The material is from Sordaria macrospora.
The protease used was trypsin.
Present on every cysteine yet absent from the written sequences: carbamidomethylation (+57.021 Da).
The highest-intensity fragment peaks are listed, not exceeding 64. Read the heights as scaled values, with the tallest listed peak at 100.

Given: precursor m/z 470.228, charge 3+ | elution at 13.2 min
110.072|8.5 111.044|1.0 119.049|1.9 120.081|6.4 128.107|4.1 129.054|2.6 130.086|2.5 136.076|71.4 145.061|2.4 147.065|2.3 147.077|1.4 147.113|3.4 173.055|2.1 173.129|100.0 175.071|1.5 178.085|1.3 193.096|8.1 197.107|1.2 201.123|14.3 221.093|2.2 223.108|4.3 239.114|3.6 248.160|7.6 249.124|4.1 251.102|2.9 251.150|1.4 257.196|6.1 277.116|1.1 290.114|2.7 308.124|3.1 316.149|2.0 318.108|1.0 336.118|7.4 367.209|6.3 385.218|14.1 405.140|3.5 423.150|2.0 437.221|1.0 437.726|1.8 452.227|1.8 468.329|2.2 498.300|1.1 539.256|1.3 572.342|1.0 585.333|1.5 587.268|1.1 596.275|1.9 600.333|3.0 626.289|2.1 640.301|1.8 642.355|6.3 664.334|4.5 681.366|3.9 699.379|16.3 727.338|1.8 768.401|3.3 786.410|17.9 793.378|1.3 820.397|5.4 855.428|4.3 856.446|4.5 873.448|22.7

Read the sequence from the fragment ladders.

Precursor at m/z 470.228 and 3+, hence neutral mass 1407.662 Da.

Stepping through the y ions from the C-terminus, beginning from water plus a proton (19.018):
y1 147.113: +128.095 = K
y2 248.160: +101.047 = T
y3 385.218: +137.058 = H
y4 498.300: +113.082 = L/I
y5 585.333: +87.033 = S
y6 642.355: +57.022 = G
y7 699.379: +57.024 = G
y8 786.410: +87.031 = S
y9 873.448: +87.038 = S
How far from the last y ion to MH+? 535.22 = a gap, not read here

Start at 1.007 (a proton) and follow the b series from the N-terminus:
b2 201.123: +200.116 = possibly L/I + S, or T + V (order not shown)
b3 316.149: +115.026 = D

Across the two ladders, b 316.149 to the complement of y 873.448: 220.08 = possibly G + Y (order not shown)

So far the sequence reads [gap 200.116]D[gap 220.08]SSGGSLHTK, with masses in place of the unread parts. Each L may be isoleucine.

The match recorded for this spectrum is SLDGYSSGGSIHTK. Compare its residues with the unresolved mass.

- SL: calculated 200.116, observed 200.116
- GY: calculated 220.085, observed 220.08
The whole peptide comes to 1407.663 Da, against 1407.662 measured.

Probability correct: 99%
Peaks accounted for: a2+ 173.129, immonium Y 136.076, y9+ 873.448, y8+ 786.410, y7+ 699.379, b2+ 201.123, y3+ 385.218, immonium H 110.072, internal-GY-CO 193.096, y2+ 248.160, internal-DGY 336.118, y3-H2O+ 367.209, y6+ 642.355, internal-YS-CO 223.108, y9-H2O+ 855.428, y7-H2O+ 681.366, internal-HT 239.114, y1+ 147.113, y8-H2O+ 768.401, internal-GYS 308.124, internal-YS 251.102, internal-GYS-H2O 290.114, y1-NH3+ 130.086, internal-SG 145.061, internal-GY 221.093, internal-DG 173.055, b3+ 316.149, internal-DGYS 423.150, internal-SS 175.071, y5+ 585.333, internal-SS-CO 147.077, internal-IH 251.150, y4+ 498.300, y9++ 437.221